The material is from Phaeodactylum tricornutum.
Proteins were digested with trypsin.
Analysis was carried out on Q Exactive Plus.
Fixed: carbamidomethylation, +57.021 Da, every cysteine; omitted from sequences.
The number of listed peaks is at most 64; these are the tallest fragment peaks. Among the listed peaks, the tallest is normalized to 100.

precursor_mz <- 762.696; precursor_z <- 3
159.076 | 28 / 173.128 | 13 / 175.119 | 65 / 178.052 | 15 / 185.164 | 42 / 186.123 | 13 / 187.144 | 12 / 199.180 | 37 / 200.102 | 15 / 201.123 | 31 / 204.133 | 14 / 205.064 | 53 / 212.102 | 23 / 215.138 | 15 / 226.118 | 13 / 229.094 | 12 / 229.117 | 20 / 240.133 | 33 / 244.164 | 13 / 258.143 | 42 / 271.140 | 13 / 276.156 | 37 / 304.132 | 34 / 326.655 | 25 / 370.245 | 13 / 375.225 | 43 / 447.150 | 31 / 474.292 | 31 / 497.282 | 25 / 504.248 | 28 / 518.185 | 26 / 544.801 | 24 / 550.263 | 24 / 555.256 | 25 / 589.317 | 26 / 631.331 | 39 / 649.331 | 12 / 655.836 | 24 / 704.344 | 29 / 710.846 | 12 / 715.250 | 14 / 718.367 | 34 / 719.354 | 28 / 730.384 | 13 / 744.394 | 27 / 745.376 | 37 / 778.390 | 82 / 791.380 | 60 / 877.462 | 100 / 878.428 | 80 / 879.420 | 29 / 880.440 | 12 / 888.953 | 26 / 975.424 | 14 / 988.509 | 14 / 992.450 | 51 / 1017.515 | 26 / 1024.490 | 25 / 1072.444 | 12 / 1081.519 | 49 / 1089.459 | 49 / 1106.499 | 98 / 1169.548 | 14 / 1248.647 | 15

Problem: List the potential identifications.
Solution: {"KIQCTFVM(+15.99)GVNNSSDDVVEK": 0.99}

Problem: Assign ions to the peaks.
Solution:
201.123 VE-CO internal
205.064 M(+15.99)G internal
229.094 NN internal
229.117 VE internal
258.143 y2-H2O
271.140 GVN internal
276.156 y2
304.132 VM(+15.99)G internal
370.245 b3
375.225 y3
474.292 y4
589.317 y5
631.331 b5
704.344 y6
778.390 b6
791.380 y7
877.462 b7
975.424 y9-NH3
992.450 y9
1017.515 b9-CH4SO
1024.490 b8
1081.519 b9
1089.459 y10-NH3
1106.499 y10

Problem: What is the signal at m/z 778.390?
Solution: m/z 778.390 is identified as b6, representing the first 6 residues (KIQCTF), charge 1+.